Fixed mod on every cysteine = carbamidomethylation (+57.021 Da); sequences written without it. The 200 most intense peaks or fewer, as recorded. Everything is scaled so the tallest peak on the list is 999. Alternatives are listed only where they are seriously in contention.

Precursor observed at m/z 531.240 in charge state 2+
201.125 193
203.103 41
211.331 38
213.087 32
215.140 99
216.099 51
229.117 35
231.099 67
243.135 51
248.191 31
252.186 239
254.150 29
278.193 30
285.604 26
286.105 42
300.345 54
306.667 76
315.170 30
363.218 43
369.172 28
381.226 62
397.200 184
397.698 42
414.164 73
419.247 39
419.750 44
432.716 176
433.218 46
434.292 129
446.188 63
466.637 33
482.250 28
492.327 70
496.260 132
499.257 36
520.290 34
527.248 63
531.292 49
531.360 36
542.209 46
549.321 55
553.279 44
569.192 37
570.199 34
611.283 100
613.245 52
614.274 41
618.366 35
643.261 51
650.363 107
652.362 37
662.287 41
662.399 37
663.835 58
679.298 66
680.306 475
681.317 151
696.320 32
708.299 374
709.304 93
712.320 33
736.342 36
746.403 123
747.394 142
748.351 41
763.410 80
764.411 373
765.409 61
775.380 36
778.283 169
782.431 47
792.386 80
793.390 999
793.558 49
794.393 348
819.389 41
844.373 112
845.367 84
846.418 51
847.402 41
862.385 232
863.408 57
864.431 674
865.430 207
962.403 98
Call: VALS(ph)DDETK(+4)
Posterior probability: 0.99
PTMs: phosphorylation on S4 and a SILAC label on K9
Molecular formula: C40H65[2H]4N10O21P
Intensity explained: 49%
Backbone bonds with an ion: 7 of 8
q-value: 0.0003
Measured neutral mass: 1060.465 Da
Residues the ladder does not order: T8-K9
Peak labels:
203.103 int(ET-CO)
213.087 int(ET-H2O)
231.099 int(ET)
252.186 y2
363.218 y3-H2O
381.226 y3
397.200 y7-H3PO4 2+
397.698 y7-H3PO4 2+ isotope
432.716 y8-H3PO4 2+
433.218 y8-H3PO4 2+ isotope
446.188 y7 2+
482.250 parent-H3PO4 2+
496.260 y4
611.283 y5
680.306 y6-H3PO4
712.320 b7-H3PO4
778.283 y6
793.390 y7-H3PO4
794.393 y7-H3PO4 isotope
864.431 y8-H3PO4
865.430 y8-H3PO4 isotope
962.403 y8

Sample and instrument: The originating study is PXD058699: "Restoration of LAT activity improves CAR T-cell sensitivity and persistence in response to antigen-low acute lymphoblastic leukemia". This sample is of Homo sapiens origin. Conditions of this sample: strain: Jurkat (CD22BBz CAR clone) co-incubated with NALM6; material: cells; time: 15 min co-incubation; extract: phosphopeptides (TiO2 and Fe-NTA enrichment); fraction: high pH fraction 6. Proteins were subjected to digestion with trypsin. Acquisition: HCD on Q Exactive HF-X.